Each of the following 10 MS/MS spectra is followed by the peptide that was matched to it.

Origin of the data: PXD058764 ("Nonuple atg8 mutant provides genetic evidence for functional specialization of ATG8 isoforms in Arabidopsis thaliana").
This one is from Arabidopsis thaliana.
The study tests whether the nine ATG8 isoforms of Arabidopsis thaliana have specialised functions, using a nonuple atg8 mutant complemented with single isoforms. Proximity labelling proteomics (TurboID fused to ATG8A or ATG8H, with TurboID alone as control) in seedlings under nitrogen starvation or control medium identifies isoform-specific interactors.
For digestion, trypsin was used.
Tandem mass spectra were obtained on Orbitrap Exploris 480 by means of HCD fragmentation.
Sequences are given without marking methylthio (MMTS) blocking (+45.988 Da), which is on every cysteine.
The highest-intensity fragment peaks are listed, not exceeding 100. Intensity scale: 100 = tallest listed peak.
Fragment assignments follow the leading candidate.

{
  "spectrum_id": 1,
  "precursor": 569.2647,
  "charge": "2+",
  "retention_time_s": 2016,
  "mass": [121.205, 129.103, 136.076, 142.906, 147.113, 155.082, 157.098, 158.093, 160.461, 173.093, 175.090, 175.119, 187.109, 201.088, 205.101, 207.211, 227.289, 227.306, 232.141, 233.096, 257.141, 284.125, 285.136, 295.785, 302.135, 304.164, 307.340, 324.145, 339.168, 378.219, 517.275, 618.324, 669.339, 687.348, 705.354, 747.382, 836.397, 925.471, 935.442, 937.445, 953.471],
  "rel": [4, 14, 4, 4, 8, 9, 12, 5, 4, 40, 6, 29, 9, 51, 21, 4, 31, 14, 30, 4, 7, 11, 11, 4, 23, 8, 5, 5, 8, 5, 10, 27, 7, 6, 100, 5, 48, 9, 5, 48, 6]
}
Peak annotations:
y1 +R	175.12
y2 +E	304.16
y4 +NV	517.28
y5 +T	618.32
y6 +S	705.35
y7 +M	836.40
y8 +T	937.45
b2 +AE	201.09
b3 +T	302.14
y1-NH3	158.09
y6-H2O	687.35
b3-H2O	284.13
a2	173.09
internal-TM-CO	205.10
internal-TM	233.10
Shortlist:
1. AETMSTNVER (prob. 0.99)

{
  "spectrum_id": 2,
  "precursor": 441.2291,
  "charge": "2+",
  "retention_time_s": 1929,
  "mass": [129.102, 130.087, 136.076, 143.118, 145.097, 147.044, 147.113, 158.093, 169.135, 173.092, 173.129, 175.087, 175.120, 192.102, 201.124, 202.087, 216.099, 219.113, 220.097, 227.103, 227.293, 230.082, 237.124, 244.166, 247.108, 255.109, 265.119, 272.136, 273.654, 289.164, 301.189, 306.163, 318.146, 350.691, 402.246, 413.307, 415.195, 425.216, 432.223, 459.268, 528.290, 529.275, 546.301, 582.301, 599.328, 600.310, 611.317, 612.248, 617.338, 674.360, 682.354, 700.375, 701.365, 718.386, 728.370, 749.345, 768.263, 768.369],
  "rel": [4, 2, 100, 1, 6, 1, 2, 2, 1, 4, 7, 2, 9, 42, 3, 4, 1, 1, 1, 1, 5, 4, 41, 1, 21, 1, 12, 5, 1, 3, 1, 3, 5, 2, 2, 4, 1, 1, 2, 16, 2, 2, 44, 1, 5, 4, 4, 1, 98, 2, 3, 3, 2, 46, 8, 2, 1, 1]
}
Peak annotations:
y1 +R	175.12
y2 +N	289.16
y3 +L	402.25
y4 +G	459.27
y5 +S	546.30
y5++	273.65
y6 +A	617.34
y7 +T	718.39
b2 +YT	265.12
y1-NH3	158.09
y2-NH3	272.14
y5-H2O	528.29
y5-NH3	529.28
y6-H2O	599.33
y6-NH3	600.31
y7-H2O	700.38
y7-NH3	701.37
y7-H2O++	350.69
b2-H2O	247.11
b3-H2O	318.15
a2	237.12
precursor-H2O++	432.22
internal-TA-CO	145.10
internal-TA	173.09
internal-ASG	216.10
Imm-Y	136.08
Shortlist:
1. YTASGLNR (prob. 0.99)

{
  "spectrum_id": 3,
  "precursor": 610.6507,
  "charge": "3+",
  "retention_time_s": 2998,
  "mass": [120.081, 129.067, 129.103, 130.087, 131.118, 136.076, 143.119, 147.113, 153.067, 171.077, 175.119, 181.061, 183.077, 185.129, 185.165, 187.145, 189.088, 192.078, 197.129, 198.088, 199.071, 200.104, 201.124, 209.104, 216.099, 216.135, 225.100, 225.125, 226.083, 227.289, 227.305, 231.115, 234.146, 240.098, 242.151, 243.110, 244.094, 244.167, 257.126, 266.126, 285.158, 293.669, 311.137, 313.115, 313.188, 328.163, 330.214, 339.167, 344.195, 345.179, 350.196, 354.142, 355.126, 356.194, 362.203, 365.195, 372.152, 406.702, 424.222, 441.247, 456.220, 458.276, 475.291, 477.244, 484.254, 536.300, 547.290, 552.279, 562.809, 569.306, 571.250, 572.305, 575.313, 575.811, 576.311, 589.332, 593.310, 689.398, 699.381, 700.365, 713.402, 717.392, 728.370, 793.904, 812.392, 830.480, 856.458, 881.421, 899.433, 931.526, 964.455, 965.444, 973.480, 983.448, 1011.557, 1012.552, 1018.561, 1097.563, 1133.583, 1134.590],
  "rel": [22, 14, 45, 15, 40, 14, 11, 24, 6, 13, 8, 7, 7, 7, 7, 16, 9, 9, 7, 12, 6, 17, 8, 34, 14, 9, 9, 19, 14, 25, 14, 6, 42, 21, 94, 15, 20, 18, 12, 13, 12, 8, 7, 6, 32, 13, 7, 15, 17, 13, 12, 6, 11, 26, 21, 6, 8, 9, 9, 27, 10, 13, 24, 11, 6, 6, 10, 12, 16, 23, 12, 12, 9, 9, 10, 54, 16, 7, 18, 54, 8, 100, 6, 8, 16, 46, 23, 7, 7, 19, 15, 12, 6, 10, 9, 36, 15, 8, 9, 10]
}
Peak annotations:
y1 +K	147.11
y2 +S	234.15
y3 +Q	362.20
y4 +L	475.29
y5 +N	589.33
y6 +Q	717.39
y7 +I	830.48
y8 +T	931.53
y9 +S	1018.56
y10 +D	1133.58
b2 +LQ	242.15
b3 +A	313.19
b4 +Q	441.25
b5 +Q	569.31
b7 +QD	812.39
b8 +S	899.43
y1-H2O	129.10
y1-NH3	130.09
y2-H2O	216.14
y3-H2O	344.20
y3-NH3	345.18
y5-NH3	572.31
y6-H2O	699.38
y6-NH3	700.37
y6-H2O++	350.20
b2-NH3	225.13
b4-NH3	424.22
b5-NH3	552.28
b8-H2O	881.42
b9-NH3	983.45
internal-ST-H2O	171.08
internal-ST	189.09
internal-QS-H2O	198.09
internal-QA	200.10
internal-QS	216.10
internal-QN	243.11
internal-QD	244.09
internal-QQ	257.13
internal-QAQ	328.16
internal-IQN	356.19
internal-QQD	372.15
internal-QAQQ	456.22
internal-QNLQ	484.25
y10 isotope	1134.59
Shortlist:
1. LQAQQQDSTIQNLQSK (prob. 0.99)

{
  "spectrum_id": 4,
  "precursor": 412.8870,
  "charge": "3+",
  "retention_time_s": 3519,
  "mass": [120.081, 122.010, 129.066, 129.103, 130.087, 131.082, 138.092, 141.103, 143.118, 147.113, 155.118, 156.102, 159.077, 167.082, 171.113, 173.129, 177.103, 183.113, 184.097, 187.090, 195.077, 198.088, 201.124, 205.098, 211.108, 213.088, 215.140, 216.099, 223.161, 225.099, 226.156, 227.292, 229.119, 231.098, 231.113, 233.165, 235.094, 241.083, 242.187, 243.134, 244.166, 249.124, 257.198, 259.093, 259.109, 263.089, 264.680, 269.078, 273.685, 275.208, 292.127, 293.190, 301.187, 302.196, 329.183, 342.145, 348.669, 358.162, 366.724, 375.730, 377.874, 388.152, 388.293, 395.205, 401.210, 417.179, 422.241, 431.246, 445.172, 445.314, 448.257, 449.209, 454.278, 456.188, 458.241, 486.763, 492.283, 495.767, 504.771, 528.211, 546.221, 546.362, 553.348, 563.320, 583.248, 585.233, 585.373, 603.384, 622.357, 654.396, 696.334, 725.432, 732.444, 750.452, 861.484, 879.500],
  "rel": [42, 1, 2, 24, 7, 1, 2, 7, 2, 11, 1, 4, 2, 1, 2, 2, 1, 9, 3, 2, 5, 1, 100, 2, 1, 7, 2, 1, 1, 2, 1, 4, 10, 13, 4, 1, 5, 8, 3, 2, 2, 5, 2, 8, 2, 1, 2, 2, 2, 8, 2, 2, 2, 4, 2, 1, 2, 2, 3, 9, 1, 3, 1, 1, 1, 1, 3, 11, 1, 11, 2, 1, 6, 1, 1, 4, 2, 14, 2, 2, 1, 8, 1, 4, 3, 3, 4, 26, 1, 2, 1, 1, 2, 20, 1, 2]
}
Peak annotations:
y1 +K	147.11
y2 +K	275.21
y3 +L	388.29
y4 +G	445.31
y4++	223.16
y5 +T	546.36
y5++	273.69
y6 +G	603.38
y6++	302.20
y7 +F	750.45
y7++	375.73
y8 +E	879.50
y9++ +E	504.77
b2 +DL	229.12
b3 +E	358.16
y1-H2O	129.10
y1-NH3	130.09
y2-H2O	257.20
y5-H2O++	264.68
y6-H2O	585.37
y6-H2O++	293.19
y7-H2O	732.44
y7-H2O++	366.72
y8-H2O	861.48
y8-H2O++	431.25
y9-H2O++	495.77
b2-H2O	211.11
a2	201.12
internal-GT-CO	131.08
internal-GL-CO	143.12
internal-GT	159.08
internal-GL	171.11
internal-FG-CO	177.10
internal-GTG-H2O	198.09
internal-FG	205.10
internal-LE-CO	215.14
internal-GTG	216.10
internal-EE-CO	231.10
internal-EE-H2O	241.08
internal-LK	242.19
internal-LE	243.13
internal-EE	259.09
internal-GTGL	329.18
Imm-F	120.08
Shortlist:
1. DLEEFGTGLKK (prob. 0.99)

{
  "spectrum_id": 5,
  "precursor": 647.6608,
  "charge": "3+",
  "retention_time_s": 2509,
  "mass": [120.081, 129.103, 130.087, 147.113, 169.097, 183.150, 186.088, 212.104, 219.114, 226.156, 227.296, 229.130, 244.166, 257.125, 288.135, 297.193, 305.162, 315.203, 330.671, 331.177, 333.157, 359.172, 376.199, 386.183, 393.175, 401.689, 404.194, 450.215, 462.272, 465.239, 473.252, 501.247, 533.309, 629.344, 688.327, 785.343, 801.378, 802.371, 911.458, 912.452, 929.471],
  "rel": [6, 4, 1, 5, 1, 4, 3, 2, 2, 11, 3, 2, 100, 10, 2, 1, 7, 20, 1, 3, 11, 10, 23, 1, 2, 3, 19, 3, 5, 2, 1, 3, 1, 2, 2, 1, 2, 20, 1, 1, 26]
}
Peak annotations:
y1 +K	147.11
y8	929.47
y8++	465.24
b3 +SDR	359.17
b6 +DTL	688.33
b7 +N	802.37
b7++	401.69
b8++ +P	450.22
y1-H2O	129.10
y1-NH3	130.09
y8-H2O	911.46
y8-NH3	912.45
b7-NH3	785.34
b7-NH3++	393.18
a3	331.18
Shortlist:
1. SDRDTLNPIPSRPESEK (prob. 0.90)

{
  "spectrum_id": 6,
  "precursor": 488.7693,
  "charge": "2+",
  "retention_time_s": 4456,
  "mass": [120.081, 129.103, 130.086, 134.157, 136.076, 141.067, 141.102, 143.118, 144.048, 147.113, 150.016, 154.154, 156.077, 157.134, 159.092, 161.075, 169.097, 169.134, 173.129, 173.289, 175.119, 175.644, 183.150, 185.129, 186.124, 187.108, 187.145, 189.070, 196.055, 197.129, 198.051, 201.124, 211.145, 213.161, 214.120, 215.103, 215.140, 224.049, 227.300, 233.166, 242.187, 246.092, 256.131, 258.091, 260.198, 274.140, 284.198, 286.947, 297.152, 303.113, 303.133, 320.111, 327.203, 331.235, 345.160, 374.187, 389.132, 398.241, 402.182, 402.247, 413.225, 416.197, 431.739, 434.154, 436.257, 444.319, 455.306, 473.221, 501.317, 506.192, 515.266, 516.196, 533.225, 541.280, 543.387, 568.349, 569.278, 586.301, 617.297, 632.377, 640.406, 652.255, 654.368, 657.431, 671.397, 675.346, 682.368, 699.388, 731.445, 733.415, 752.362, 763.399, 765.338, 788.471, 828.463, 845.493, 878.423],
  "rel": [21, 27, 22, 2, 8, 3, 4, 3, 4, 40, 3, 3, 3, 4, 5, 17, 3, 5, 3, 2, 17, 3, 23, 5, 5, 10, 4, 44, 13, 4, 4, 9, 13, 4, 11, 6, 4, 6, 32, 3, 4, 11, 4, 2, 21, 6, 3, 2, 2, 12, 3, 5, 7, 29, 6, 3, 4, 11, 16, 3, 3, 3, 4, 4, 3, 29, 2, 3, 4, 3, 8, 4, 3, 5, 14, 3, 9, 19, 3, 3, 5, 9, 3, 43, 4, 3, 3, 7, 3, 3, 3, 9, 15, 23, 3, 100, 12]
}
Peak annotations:
y1 +K	147.11
y2 +L	260.20
y3 +A	331.24
y4 +L	444.32
y5 +V	543.39
y6 +N	657.43
y7 +M	788.47
y8 +G	845.49
b2 +MG	189.07
b3 +M	320.11
b4 +N	434.15
b5 +V	533.23
y1-H2O	129.10
y1-NH3	130.09
y2-H2O	242.19
y6-NH3	640.41
y8-NH3	828.46
b5-NH3	516.20
a2	161.08
internal-LA-CO	157.13
internal-LA	185.13
internal-NV-CO	186.12
internal-VL	213.16
internal-NV	214.12
internal-MN	246.09
internal-VLA	284.20
internal-GMN	303.11
internal-NVL	327.20
internal-MNV	345.16
internal-NVLA	398.24
internal-GMNV	402.18
Shortlist:
1. MGMNVLALK (prob. 0.99)

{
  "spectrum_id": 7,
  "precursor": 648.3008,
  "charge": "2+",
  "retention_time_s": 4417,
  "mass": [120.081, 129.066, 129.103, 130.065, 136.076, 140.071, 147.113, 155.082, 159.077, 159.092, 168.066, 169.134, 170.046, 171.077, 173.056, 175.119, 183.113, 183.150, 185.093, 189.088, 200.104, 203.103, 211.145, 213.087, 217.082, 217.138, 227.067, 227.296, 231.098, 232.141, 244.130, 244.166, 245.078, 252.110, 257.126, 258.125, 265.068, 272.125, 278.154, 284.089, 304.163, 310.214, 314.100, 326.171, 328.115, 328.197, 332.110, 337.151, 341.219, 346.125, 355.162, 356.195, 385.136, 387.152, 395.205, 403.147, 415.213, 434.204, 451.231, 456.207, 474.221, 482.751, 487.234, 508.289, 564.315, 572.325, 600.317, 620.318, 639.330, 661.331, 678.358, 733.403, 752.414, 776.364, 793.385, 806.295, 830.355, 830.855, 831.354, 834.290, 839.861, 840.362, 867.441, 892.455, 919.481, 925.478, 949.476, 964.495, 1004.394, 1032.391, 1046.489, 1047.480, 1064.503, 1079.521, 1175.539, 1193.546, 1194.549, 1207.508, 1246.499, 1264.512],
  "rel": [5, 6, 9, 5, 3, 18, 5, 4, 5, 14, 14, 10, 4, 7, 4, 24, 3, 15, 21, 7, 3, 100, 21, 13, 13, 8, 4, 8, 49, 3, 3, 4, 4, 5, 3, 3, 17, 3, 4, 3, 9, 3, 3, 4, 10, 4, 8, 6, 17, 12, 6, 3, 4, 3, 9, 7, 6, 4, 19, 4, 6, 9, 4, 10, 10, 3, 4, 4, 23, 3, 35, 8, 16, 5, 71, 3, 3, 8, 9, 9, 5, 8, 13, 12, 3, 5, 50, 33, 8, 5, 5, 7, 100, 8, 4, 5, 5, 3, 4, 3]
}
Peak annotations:
y1 +R	175.12
y2 +G	232.14
y3 +Y	395.21
y4 +I	508.29
y5 +M	639.33
y6 +I	752.41
y7 +D	867.44
y8 +P	964.50
y8++	482.75
y9 +D	1079.52
y10 +D	1194.55
b2 +TD	217.08
b3 +D	332.11
b3-H2O	314.10
a2	189.09
Imm-Y	136.08
Shortlist:
1. TDDPDIMIYGR (prob. 0.99)
Apparently also in the isolation window: TEDGVDNLFER [z=2] - b2 231.10, y2 304.16, b3 346.13, b4 403.15, y3 451.23, y4 564.32, y5 678.36, y6 793.39, y7 892.46, y8 949.48, y9 1064.50, y10 1193.55

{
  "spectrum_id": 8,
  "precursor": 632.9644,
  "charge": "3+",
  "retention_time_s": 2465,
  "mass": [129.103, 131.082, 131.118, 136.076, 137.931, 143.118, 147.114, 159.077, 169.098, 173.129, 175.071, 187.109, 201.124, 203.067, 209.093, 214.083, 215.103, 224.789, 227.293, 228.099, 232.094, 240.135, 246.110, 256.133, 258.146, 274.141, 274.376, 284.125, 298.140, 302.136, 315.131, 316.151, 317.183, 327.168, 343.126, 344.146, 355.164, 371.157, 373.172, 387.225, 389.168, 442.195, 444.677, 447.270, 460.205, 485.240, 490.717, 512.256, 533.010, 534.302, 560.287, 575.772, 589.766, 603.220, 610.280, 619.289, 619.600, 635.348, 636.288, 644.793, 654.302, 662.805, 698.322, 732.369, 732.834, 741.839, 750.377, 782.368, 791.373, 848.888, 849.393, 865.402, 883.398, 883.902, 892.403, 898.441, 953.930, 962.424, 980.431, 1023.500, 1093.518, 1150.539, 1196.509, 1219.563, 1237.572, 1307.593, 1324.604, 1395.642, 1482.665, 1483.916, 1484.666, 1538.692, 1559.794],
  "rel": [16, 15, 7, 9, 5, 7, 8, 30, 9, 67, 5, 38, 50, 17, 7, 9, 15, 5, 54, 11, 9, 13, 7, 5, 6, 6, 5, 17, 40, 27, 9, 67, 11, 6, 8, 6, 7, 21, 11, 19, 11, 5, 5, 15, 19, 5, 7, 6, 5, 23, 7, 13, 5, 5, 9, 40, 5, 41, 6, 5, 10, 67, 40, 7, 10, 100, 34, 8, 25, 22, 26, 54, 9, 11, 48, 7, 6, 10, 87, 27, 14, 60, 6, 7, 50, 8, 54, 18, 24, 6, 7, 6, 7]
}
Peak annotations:
y1 +K	147.11
y4 +GSR	447.27
y5 +S	534.30
y6 +T	635.35
y7 +D	750.38
y8 +D	865.40
y9 +D	980.43
y9++	490.72
y10 +L	1093.52
y11 +G	1150.54
y11++	575.77
y12 +S	1237.57
y12++	619.29
y13 +S	1324.60
y13++	662.81
y14 +A	1395.64
y14++	698.32
y15 +S	1482.67
y15++	741.84
y16++ +V	791.37
y17++ +D	848.89
y18++ +S	892.40
b2 +IS	201.12
b3 +D	316.15
y1-H2O	129.10
y7-H2O	732.37
y9-H2O	962.42
y12-H2O	1219.56
y12-H2O++	610.28
y15-H2O++	732.83
y16-H2O++	782.37
y18-H2O++	883.40
b3-H2O	298.14
a2	173.13
internal-SA-CO	131.08
internal-SA	159.08
internal-VS-H2O	169.10
internal-SS	175.07
internal-VS	187.11
internal-SD	203.07
internal-SSG-H2O	214.08
internal-DV	215.10
internal-SAS-H2O	228.10
internal-SSG	232.09
internal-VSA-H2O	240.14
internal-SAS	246.11
internal-VSA	258.15
internal-SDV-H2O	284.13
internal-SDV	302.14
internal-LDD	344.15
internal-DVSA	373.17
internal-SDVS	389.17
y17++ isotope	849.39
y18-H2O++ isotope	883.90
Shortlist:
1. ISDVSASSGLDDDTSGSRK (prob. 0.99)

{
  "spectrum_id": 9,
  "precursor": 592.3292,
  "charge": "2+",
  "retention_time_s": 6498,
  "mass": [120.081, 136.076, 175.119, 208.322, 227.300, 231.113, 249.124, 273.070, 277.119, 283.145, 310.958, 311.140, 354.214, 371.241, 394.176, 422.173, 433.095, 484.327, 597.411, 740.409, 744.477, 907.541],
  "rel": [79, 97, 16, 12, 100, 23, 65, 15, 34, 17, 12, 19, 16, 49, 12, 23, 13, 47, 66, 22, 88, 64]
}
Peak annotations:
y1 +R	175.12
y3 +PV	371.24
y4 +L	484.33
y5 +L	597.41
y6 +F	744.48
y7 +Y	907.54
b2 +EF	277.12
y3-NH3	354.21
b3-H2O	422.17
a2	249.12
internal-FY-CO	283.15
internal-FY	311.14
Imm-F	120.08
Imm-Y	136.08
Shortlist:
1. EFYFLLPVR (prob. 0.99)

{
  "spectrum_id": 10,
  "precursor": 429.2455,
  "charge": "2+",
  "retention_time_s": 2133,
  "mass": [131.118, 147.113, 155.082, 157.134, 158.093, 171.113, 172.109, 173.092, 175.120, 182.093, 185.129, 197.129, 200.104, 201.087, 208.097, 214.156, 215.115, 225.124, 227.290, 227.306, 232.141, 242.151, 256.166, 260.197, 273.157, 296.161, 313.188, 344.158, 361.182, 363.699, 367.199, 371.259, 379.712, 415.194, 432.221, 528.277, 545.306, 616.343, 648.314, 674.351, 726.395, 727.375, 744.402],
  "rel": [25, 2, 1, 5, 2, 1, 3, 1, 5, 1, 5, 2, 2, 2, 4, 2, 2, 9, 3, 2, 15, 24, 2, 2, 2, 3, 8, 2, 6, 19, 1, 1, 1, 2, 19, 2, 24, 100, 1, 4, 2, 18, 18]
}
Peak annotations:
y1 +R	175.12
y2 +G	232.14
y3 +E	361.18
y4 +A	432.22
y5 +L	545.31
y5++	273.16
y6 +A	616.34
y7 +Q	744.40
b2 +IQ	242.15
b3 +A	313.19
y1-NH3	158.09
y2-NH3	215.12
y3-NH3	344.16
y4-NH3	415.19
y5-NH3	528.28
y7-H2O	726.40
y7-NH3	727.38
y7-H2O++	363.70
b2-NH3	225.12
b3-NH3	296.16
a2	214.16
internal-AL-CO	157.13
internal-QA-CO	172.11
internal-AE-CO	173.09
internal-AL	185.13
internal-QA	200.10
internal-AE	201.09
internal-ALA	256.17
Shortlist:
1. IQALAEGR (prob. 0.99)